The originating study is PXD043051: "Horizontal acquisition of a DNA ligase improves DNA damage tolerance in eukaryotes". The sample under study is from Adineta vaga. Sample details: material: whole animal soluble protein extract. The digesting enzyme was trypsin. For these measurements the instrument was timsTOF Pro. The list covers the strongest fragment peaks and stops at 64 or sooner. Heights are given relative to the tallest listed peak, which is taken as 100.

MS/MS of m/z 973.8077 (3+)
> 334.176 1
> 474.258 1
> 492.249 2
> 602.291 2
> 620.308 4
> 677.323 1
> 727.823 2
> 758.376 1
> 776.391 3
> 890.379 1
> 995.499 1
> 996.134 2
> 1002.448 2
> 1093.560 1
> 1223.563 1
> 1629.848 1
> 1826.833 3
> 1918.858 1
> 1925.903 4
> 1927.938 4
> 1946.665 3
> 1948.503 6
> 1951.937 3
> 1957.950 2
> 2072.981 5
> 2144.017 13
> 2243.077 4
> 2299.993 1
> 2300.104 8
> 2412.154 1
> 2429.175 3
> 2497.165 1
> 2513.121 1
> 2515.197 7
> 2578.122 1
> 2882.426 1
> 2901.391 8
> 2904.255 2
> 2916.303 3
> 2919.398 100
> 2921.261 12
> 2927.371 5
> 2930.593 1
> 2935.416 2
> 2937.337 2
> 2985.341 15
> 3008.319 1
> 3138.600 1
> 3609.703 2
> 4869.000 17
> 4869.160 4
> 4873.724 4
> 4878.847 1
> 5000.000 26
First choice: IGYASQGVAFVPISGWHGDNM(ox)IEPTEK (confidence 0.90)
Mods: oxidation on M21
Mass error: +3.6 ppm
Explained intensity: 54%
Bonds covered: 10 of 26
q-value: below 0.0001
Observed mass: 2918.401 Da
Residues the ladder does not order: I1-Y3, P12-E23, P24-K27
Fragment assignments:
- b3, 334.176
- y4, 474.258
- b5, 492.249
- b6-H2O, 602.291
- b6, 620.308
- b7, 677.323
- y12-H2O^2, 727.823
- b8-H2O, 758.376
- b8, 776.391
- b11, 1093.560
- b23^2, 1223.563
- y16, 1826.833
- y17, 1925.903
- y18, 2072.981
- y19, 2144.017
- y20, 2243.077
- y21, 2300.104
- y23-H2O, 2497.165
- y23, 2515.197
- prec, 2919.398